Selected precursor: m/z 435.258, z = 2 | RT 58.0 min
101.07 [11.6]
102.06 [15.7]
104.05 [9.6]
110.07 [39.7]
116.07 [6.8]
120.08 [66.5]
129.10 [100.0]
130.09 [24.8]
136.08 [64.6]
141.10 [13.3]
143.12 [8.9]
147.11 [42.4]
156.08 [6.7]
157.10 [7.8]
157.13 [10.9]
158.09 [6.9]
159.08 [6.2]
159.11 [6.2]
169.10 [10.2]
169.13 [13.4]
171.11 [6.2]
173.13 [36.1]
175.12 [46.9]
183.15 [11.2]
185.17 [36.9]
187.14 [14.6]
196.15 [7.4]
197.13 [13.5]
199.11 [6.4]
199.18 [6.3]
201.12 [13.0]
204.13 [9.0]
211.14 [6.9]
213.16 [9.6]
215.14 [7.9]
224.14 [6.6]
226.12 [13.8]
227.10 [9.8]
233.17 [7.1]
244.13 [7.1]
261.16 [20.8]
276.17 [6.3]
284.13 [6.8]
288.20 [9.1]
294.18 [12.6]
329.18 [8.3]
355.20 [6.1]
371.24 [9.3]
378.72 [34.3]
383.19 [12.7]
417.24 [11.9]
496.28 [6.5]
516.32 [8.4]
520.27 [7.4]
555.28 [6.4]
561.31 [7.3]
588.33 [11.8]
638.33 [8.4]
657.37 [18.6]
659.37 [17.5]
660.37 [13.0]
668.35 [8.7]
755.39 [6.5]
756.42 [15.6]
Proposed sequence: IPADVLNK, probability 0.99
Modified residues: none
Molecular formula: C39H68N10O12
Intensity explained: 29%
Backbone bonds with an ion: 6 of 7
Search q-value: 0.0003
Neutral mass: 868.501 Da
Ion assignments:
m/z 129.10: y1-H2O
m/z 130.09: y1-NH3
m/z 147.11: y1
m/z 183.15: a2
m/z 211.14: b2
m/z 244.13: y2-NH3
m/z 261.16: y2
m/z 378.72: y7(2+)
m/z 496.28: b5
m/z 588.33: y5
m/z 659.37: y6
m/z 756.42: y7

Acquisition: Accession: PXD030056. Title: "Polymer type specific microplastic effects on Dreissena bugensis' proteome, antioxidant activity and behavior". The sample material stems from Dreissena rostriformis bugensis. Experimental condition: material: digestive gland. The proteins were cleaved with trypsin. Note that the instrument was Q Exactive HF-X.